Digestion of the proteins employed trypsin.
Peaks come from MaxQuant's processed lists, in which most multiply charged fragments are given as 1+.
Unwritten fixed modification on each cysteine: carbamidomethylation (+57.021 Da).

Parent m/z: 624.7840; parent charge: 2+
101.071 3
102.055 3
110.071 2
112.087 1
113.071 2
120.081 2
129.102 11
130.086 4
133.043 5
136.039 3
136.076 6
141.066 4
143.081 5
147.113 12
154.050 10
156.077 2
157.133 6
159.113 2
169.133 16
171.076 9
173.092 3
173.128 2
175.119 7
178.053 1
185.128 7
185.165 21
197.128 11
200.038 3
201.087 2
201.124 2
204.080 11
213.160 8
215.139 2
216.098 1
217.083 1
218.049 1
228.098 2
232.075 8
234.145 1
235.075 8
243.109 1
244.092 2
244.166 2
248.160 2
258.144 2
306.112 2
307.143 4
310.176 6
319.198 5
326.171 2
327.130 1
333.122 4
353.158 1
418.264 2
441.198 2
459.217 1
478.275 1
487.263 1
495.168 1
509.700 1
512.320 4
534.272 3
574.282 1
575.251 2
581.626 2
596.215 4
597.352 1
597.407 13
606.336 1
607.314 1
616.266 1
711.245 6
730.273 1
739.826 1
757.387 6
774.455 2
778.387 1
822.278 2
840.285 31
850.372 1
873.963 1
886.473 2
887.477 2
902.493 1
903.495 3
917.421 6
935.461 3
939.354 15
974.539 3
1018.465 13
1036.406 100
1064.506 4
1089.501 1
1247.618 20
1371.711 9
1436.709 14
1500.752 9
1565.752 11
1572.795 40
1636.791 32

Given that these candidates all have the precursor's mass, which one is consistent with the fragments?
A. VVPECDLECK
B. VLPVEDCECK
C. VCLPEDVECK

B
Matched fragment ions of the b and y series: 3 for A, 9 for B and 3 for C.

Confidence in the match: 99%
Marked peaks: 147.11 -> y1, 307.14 -> y2, 596.22 -> y4, 711.25 -> y5, 840.29 -> y6, 939.35 -> y7, 1036.41 -> y8, 575.25 -> y9++, 213.16 -> b2, 129.10 -> y1-H2O, 130.09 -> y1-NH3, 822.28 -> y6-H2O, 509.70 -> y8-H2O++, 185.17 -> a2, 616.27 -> parent-NH3++, 326.17 -> int(PVE), 441.20 -> int(PVED), 730.27 -> int(PVEDCE), 102.06 -> imm E, 133.04 -> imm C(cam)